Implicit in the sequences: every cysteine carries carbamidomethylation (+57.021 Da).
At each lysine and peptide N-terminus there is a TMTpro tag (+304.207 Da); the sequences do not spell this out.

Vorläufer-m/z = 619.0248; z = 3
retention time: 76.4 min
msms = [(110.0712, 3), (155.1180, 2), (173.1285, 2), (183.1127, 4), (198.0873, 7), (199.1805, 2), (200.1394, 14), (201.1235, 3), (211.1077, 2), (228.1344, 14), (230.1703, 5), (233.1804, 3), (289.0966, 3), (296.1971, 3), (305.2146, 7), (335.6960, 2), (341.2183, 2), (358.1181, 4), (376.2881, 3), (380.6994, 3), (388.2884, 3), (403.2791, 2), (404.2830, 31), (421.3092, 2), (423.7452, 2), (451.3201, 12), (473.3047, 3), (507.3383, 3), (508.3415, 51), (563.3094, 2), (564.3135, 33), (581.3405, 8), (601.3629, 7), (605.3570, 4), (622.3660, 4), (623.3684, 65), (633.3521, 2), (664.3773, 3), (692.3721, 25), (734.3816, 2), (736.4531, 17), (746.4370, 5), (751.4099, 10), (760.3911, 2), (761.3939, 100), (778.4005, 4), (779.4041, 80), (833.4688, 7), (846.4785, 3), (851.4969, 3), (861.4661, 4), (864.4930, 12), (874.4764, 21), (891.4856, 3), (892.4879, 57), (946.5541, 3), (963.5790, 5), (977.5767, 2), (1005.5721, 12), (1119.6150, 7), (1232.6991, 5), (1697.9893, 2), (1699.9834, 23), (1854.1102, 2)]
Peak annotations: 451.32 (y1 +K), 508.34 (y2 +G), 623.37 (y3 +D), 736.45 (y4 +L), 963.58 (y6 +IN), 404.28 (b1 +V), 564.31 (b2 +C), 692.37 (b3 +Q), 779.40 (b4 +S), 892.49 (b5 +L), 1005.57 (b6 +I), 1119.62 (b7 +N), 1232.70 (b8 +L), 605.36 (y3-H2O), 833.47 (y5-NH3), 946.55 (y6-NH3), 761.39 (b4-H2O), 874.48 (b5-H2O), 376.29 (a1), 664.38 (a3), 751.41 (a4), 864.49 (a5), 977.58 (a6), 173.13 (internal SL-CO), 183.11 (internal SL-H2O), 200.14 (internal IN-CO), 201.12 (internal SL), 228.13 (internal IN), 289.10 (internal CQ), 341.22 (internal LIN), 305.21 (tag ion)
Peptide matches:
1) VCQSLINLDGK (99%)
Share of listed intensity explained: 83%
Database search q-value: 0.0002
Neutral mass: 1854.053 Da

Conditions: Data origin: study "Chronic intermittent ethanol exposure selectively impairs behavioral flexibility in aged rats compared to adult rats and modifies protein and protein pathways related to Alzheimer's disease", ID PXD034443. Material from Rattus norvegicus was analysed. The sample was digested using trypsin. The mass spectrometer was Q Exactive HF.